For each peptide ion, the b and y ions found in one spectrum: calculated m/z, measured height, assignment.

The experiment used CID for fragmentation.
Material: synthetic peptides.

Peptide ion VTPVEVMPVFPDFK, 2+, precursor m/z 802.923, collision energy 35
294.181 3 y2
298.176 1 b3
397.245 1 b4
409.208 1 y3
425.229 3 y7++
490.749 1 y8++
506.261 13 y4
526.287 2 b5
540.283 1 y9++
604.805 1 y10++
625.356 6 b6
653.329 4 y5
654.339 2 y11++
702.865 100 y12++
752.398 1 y6
753.389 3 y13++
756.396 14 b7
849.451 30 y7
853.449 1 b8
952.517 3 b9
980.491 15 y8
1079.559 7 y9
1099.586 11 b10
1196.638 1 b11
1208.602 6 y10
1307.670 1 y11
1311.665 1 b12
1404.723 2 y12
1458.734 1 b13
1505.771 1 y13

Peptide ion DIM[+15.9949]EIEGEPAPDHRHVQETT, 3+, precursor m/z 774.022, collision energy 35
221.113 1 y2
229.118 1 b2
350.156 1 y3
376.154 6 b3
435.725 1 y7++
478.214 1 y4
504.254 3 y8++
505.196 16 b4
577.283 1 y5
610.294 7 y10++
618.280 13 b5
694.339 44 y12++
714.342 9 y6
725.811 1 b13++
747.323 15 b6
758.861 4 y13++
787.371 56 y14++
804.344 2 b7
851.893 100 y15++
870.443 1 y7
872.391 1 b15++
908.435 44 y16++
921.926 3 b16++
933.387 7 b8
972.956 53 y17++
985.955 3 b17++
1007.502 4 y8
1030.440 1 b9
1046.474 46 y18++
1050.476 4 b18++
1101.477 4 b10
1122.529 1 y9
1198.530 1 b11
1219.581 1 y10
1290.619 1 y11
1313.557 1 b12
1387.671 1 y12
1450.615 1 b13
1573.735 1 y14
1606.717 1 b14

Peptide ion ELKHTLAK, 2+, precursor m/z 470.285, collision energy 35
147.113 6 y1
218.150 9 y2
243.134 5 b2
285.174 8 y5++
305.171 1 b5++
331.234 4 y3
349.221 19 y6++
361.713 2 b6++
371.229 8 b3
397.232 14 b7++
405.763 100 y7++
432.282 26 y4
508.288 14 b4
569.341 96 y5
609.336 5 b5
697.436 30 y6
722.420 6 b6
793.457 39 b7
810.520 3 y7

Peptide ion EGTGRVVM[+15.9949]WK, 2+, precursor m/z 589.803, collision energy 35
187.071 1 b2
251.124 1 b5++
288.119 8 b3
300.659 1 b6++
333.192 46 y2
345.140 1 b4
350.193 1 b7++
423.711 3 b8++
446.247 4 y7++
480.228 33 y3
496.771 4 y8++
501.242 8 b5
516.750 10 b9++
525.282 100 y9++
579.296 13 y4
600.310 7 b6
678.364 10 y5
699.378 48 b7
834.465 2 y6
846.414 78 b8
891.487 4 y7
992.535 1 y8
1032.493 34 b9
1049.556 2 y9

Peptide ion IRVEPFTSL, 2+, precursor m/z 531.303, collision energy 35
219.134 50 y2
270.192 5 b2
320.182 20 y3
369.261 2 b3
371.716 1 b6++
422.240 19 b7++
465.756 73 b8++
467.250 3 y4
498.303 67 b4
564.303 62 y5
595.356 2 b5
693.345 1 y6
742.425 41 b6
792.414 6 y7
843.472 100 b7
930.504 26 b8
948.515 1 y8

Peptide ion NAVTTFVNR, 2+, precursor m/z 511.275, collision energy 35
175.119 2 y1
186.087 12 b2
268.153 6 y4++
285.156 52 b3
289.162 5 y2
369.201 2 y6++
386.203 11 b4
388.230 11 y3
418.735 3 y7++
454.253 1 y8++
487.251 3 b5
535.299 12 y4
634.320 5 b6
636.346 22 y5
733.388 2 b7
737.394 100 y6
836.462 31 y7
847.431 1 b8
907.500 1 y8

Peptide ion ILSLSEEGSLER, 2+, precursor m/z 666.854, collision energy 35
227.175 12 b2
304.162 7 y2
314.207 11 b3
410.196 2 y7++
417.246 10 y3
427.292 3 b4
453.712 1 y8++
504.278 13 y4
510.254 1 y9++
514.324 5 b5
553.770 19 y10++
561.299 39 y5
610.312 9 y11++
643.366 7 b6
690.342 29 y6
772.409 10 b7
819.384 32 y7
829.430 5 b8
906.416 78 y8
916.462 3 b9
1019.500 19 y9
1029.546 3 b10
1106.532 100 y10
1158.589 6 b11
1219.616 2 y11

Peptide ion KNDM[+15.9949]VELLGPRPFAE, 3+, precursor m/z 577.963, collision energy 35
219.098 3 y2
243.145 1 b2
302.642 1 b5++
310.164 1 y5++
358.690 21 y6++
366.166 1 y3
367.163 2 b6++
387.201 11 y7++
423.705 11 b7++
443.743 10 y8++
463.219 11 y4
480.247 33 b8++
500.285 20 y9++
505.208 3 b4
508.758 69 b9++
557.284 1 b10++
564.806 1 y10++
604.276 2 b5
614.340 1 y11++
619.320 1 y5
635.335 32 b11++
716.373 87 y6
733.319 5 b6
745.371 1 y13++
757.395 25 b13++
773.394 60 y7
792.914 100 b14++
802.393 2 y14++
846.403 16 b7
886.478 4 y8
959.487 8 b8
999.562 1 y9
1016.508 7 b9
1113.561 1 b10
1128.605 1 y10
1227.673 1 y11
1269.662 1 b11

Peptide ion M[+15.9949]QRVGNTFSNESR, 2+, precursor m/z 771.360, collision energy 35
262.151 3 y2
276.101 1 b2
370.172 1 y6++
391.194 1 y3
402.195 1 b7++
432.202 1 b3
475.729 1 b8++
505.237 1 y4
506.228 1 y9++
531.271 1 b4
576.267 1 b10++
588.292 1 b5
592.269 1 y5
633.813 1 y11++
640.788 1 b11++
684.304 1 b12++
697.842 1 y12++
702.335 1 b6
739.337 100 y6
803.383 1 b7
840.385 1 y7
950.451 1 b8
954.428 1 y8
1011.449 1 y9
1037.483 1 b9
1110.517 1 y10
1151.526 1 b10
1266.619 1 y11
1280.569 3 b11
1367.601 1 b12

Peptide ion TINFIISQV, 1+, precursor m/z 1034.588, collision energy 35
329.182 4 b3
333.177 1 y3
446.261 5 y4
476.250 20 b4
559.345 6 y5
589.334 47 b5
702.419 69 b6
706.413 6 y6
789.451 31 b7
820.456 10 y7
917.509 100 b8

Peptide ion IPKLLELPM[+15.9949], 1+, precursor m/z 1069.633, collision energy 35
339.239 1 b3
376.190 1 y3
452.323 2 b4
505.233 1 y4
565.407 4 b5
618.317 1 y5
694.450 19 b6
731.401 1 y6
807.534 100 b7
859.496 3 y7
904.587 3 b8
956.549 1 y8

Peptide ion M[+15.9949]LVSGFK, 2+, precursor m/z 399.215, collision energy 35
147.113 3 y1
261.127 25 b2
269.155 3 y5++
294.181 3 y2
325.697 1 y6++
351.203 12 y3
360.195 28 b3
438.235 57 y4
447.227 3 b4
504.249 1 b5
537.303 100 y5
650.387 10 y6
651.317 7 b6